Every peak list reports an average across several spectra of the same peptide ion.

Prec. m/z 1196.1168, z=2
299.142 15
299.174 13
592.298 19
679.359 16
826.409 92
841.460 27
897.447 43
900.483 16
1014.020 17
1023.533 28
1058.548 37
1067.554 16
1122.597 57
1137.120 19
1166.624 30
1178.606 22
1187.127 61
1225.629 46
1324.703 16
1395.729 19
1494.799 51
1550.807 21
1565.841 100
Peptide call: RLENQLSPATDVAVAPHSSAAKE
Certainty: strong
Modifications: none; Share of listed intensity explained: 83%
Assigned peaks: 592.30 y6 | 826.41 y8 | 841.46 b7 | 897.45 y9 | 900.48 b17^2 | 1014.02 b20-18^2 | 1058.55 b21^2 | 1067.55 y11 | 1122.60 b22^2 | 1166.62 y12 | 1187.13 prec-18^2 | 1225.63 b11 | 1324.70 b12 | 1395.73 b13 | 1494.80 b14 | 1565.84 b15

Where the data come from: The sample analysed here came from Escherichia coli. Fragmentation = HCD.